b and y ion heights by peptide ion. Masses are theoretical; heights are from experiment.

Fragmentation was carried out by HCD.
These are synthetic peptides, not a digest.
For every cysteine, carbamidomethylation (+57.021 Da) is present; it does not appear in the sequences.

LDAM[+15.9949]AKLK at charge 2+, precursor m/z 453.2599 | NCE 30
[147.1128,41] <y(1)>
[229.1183,81] <b(2)>
[260.1969,25] <y(2)>
[300.1554,15] <b(3)>
[303.6858,8] <y(5) 2+>
[339.2044,47] <y(6) 2+>
[388.2918,13] <y(3)>
[396.7178,34] <y(7) 2+>
[447.1908,6] <b(4)>
[459.3289,36] <y(4)>
[518.2279,6] <b(5)>
[606.3643,24] <y(5)>
[646.3229,37] <b(6)>
[677.4014,79] <y(6)>
[759.4069,10] <b(7)>
[792.4284,100] <y(7)>

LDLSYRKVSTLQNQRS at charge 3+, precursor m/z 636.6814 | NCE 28
[106.0499,5] <y(1)>
[229.1183,42] <b(2)>
[262.1510,3] <y(2)>
[316.6592,4] <y(5) 2+>
[342.2024,10] <b(3)>
[373.2012,3] <y(6) 2+>
[390.2096,7] <y(3)>
[423.7250,2] <y(7) 2+>
[429.2344,2] <b(4)>
[488.2847,23] <b(8) 2+>
[504.2525,34] <y(4)>
[531.8007,8] <b(9) 2+>
[582.3246,7] <b(10) 2+>
[632.3110,60] <y(5)>
[638.8666,10] <b(11) 2+>
[658.8733,7] <y(11) 2+>
[702.8959,5] <b(12) 2+>
[740.4050,24] <y(12) 2+>
[745.3951,23] <y(6)>
[759.9174,2] <b(13) 2+>
[783.9210,87] <y(13) 2+>
[823.9467,2] <b(14) 2+>
[840.4630,100] <y(14) 2+>
[846.4428,17] <y(7)>
[876.4938,8] <b(7)>
[897.9765,89] <y(15) 2+>
[933.4749,29] <y(8)>
[975.5622,4] <b(8)>
[1032.5432,3] <y(9)>
[1163.6418,4] <b(10)>

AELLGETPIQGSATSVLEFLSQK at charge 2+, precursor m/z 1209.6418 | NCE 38
[147.1128,11] <y(1)>
[201.0870,100] <b(2)>
[275.1714,10] <y(2)>
[314.1711,88] <b(3)>
[362.2034,44] <y(3)>
[427.2551,8] <b(4)>
[475.2875,23] <y(4)>
[484.2766,8] <b(5)>
[613.3192,8] <b(6)>
[622.3559,39] <y(5)>
[655.3535,9] <y(12) 2+>
[714.3668,7] <b(7)>
[751.3985,23] <y(6)>
[811.4196,5] <b(8)>
[864.4825,29] <y(7)>
[963.5510,10] <y(8)>
[1050.5830,12] <y(9)>
[1052.5623,4] <b(10)>
[1151.6306,11] <y(10)>
[1222.6677,9] <y(11)>
[1309.6998,8] <y(12)>
[1366.7213,18] <y(13)>
[1494.7799,7] <y(14)>
[1704.9166,13] <y(16)>

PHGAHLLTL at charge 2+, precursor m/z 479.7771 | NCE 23
[132.1019,12] <y(1)>
[233.1496,80] <y(2)>
[235.1190,31] <b(2)>
[250.6219,3] <b(5) 2+>
[292.1404,1] <b(3)>
[307.1639,45] <b(6) 2+>
[346.2336,9] <y(3)>
[363.1775,2] <b(4)>
[363.7059,80] <b(7) 2+>
[414.2298,100] <b(8) 2+>
[431.2507,37] <y(8) 2+>
[459.3177,2] <y(4)>
[500.2365,21] <b(5)>
[596.3766,2] <y(5)>
[613.3205,38] <b(6)>
[667.4138,1] <y(6)>
[724.4352,27] <y(7)>
[726.4045,69] <b(7)>
[827.4523,8] <b(8)>
[861.4941,7] <y(8)>

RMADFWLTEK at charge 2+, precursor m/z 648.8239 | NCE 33
[147.1128,100] <y(1)>
[276.1554,10] <y(2)>
[377.2031,30] <y(3)>
[474.2129,21] <b(4)>
[490.2871,10] <y(4)>
[621.2814,33] <b(5)>
[807.3607,43] <b(6)>
[920.4447,23] <b(7)>
[1021.4924,19] <b(8)>
[1150.5350,12] <b(9)>

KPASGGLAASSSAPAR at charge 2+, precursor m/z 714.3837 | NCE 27
[175.1190,4] <y(1)>
[226.1550,16] <b(2)>
[297.1921,8] <b(3)>
[343.2088,8] <y(3)>
[384.2242,5] <b(4)>
[414.2459,3] <y(4)>
[441.2456,4] <b(5)>
[498.2671,4] <b(6)>
[501.2780,3] <y(5)>
[588.3100,5] <y(6)>
[611.3511,13] <b(7)>
[650.3362,100] <y(15) 2+>
[675.3420,14] <y(7)>
[682.3882,8] <b(8)>
[746.3792,24] <y(8)>
[753.4254,9] <b(9)>
[817.4163,29] <y(9)>
[930.5003,6] <y(10)>
[987.5218,10] <y(11)>
[1044.5432,20] <y(12)>
[1085.5586,9] <b(13)>
[1131.5753,29] <y(13)>
[1202.6124,38] <y(14)>
[1299.6652,37] <y(15)>

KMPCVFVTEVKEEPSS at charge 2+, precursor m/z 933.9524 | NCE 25
[193.0819,4] <y(2)>
[260.1427,11] <b(2)>
[290.1347,54] <y(3)>
[419.1772,7] <y(4)>
[517.2261,49] <b(4)>
[548.2198,2] <y(5)>
[616.2946,10] <b(5)>
[676.3148,13] <y(6)>
[724.8674,6] <b(12) 2+>
[763.3630,5] <b(6)>
[775.3832,10] <y(7)>
[789.3887,34] <b(13) 2+>
[804.3847,100] <y(14) 2+>
[837.9151,5] <b(14) 2+>
[862.4314,10] <b(7)>
[869.9050,15] <y(15) 2+>
[881.4312,13] <b(15) 2+>
[904.4258,6] <y(8)>
[963.4791,5] <b(8)>
[1005.4735,16] <y(9)>
[1092.5216,5] <b(9)>
[1104.5419,8] <y(10)>
[1191.5901,7] <b(10)>
[1251.6104,11] <y(11)>
[1448.7277,2] <b(12)>
[1577.7703,4] <b(13)>

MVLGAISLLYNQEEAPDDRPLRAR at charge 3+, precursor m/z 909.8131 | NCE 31
[175.1190,7] <y(1)>
[231.1162,100] <b(2)>
[246.1561,3] <y(2)>
[306.7007,6] <y(5) 2+>
[344.2002,16] <b(3)>
[384.7512,28] <y(6) 2+>
[401.2217,14] <b(4)>
[442.2647,45] <y(7) 2+>
[472.2588,41] <b(5)>
[548.3045,7] <y(9) 2+>
[583.8231,12] <y(10) 2+>
[585.3429,9] <b(6)>
[612.3940,9] <y(5)>
[648.3444,9] <y(11) 2+>
[672.3749,6] <b(7)>
[712.8657,3] <y(12) 2+>
[768.4951,27] <y(6)>
[776.8950,6] <y(13) 2+>
[785.4590,3] <b(8)>
[833.9164,17] <y(14) 2+>
[883.5220,32] <y(7)>
[915.4481,48] <y(15) 2+>
[971.9901,43] <y(16) 2+>
[1028.5321,33] <y(17) 2+>
[1072.0482,91] <y(18) 2+>
[1128.5902,50] <y(19) 2+>
[1163.5911,4] <b(21) 2+>
[1164.1088,20] <y(20) 2+>
[1166.6389,5] <y(10)>
[1192.6195,82] <y(21) 2+>
[1241.6416,13] <b(22) 2+>
[1249.1615,71] <y(22) 2+>
[1298.6957,7] <y(23) 2+>

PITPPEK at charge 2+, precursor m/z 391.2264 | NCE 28
[147.1128,33] <y(1)>
[211.1441,40] <b(2)>
[312.1918,17] <b(3)>
[373.2082,24] <y(3)>
[470.2609,77] <y(4)>
[571.3086,100] <y(5)>
[635.3399,6] <b(6)>
[684.3926,38] <y(6)>

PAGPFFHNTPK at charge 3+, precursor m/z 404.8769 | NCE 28
[147.1128,47] <y(1)>
[169.0972,29] <b(2)>
[226.1186,26] <b(3)>
[244.1656,51] <y(2)>
[298.6612,21] <y(5) 2+>
[323.1714,7] <b(4)>
[345.2133,9] <y(3)>
[372.1954,7] <y(6) 2+>
[377.6872,11] <b(7) 2+>
[434.7086,19] <b(8) 2+>
[445.7296,6] <y(7) 2+>
[459.2562,30] <y(4)>
[470.2398,31] <b(5)>
[485.2325,31] <b(9) 2+>
[494.2560,77] <y(8) 2+>
[522.7667,100] <y(9) 2+>
[558.2853,90] <y(10) 2+>
[596.3151,45] <y(5)>
[617.3082,13] <b(6)>
[743.3835,39] <y(6)>
[890.4519,20] <y(7)>
[987.5047,6] <y(8)>

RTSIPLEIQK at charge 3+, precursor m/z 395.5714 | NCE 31
[147.1128,23] <y(1)>
[275.1714,15] <y(2)>
[345.1881,81] <b(3)>
[364.2211,44] <y(6) 2+>
[388.2554,18] <y(3)>
[458.2722,100] <b(4)>
[517.2980,33] <y(4)>
[630.3821,25] <y(5)>
[668.4090,5] <b(6)>
[727.4349,32] <y(6)>

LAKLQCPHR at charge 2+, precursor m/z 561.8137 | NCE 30
[175.1190,29] <y(1)>
[185.1284,5] <b(2)>
[313.2234,5] <b(3)>
[409.2306,21] <y(3)>
[426.3075,23] <b(4)>
[469.7531,100] <y(7) 2+>
[505.2716,34] <y(8) 2+>
[554.3661,6] <b(5)>
[569.2613,28] <y(4)>
[697.3198,63] <y(5)>
[810.4039,81] <y(6)>
[938.4989,16] <y(7)>
[948.5084,4] <b(8)>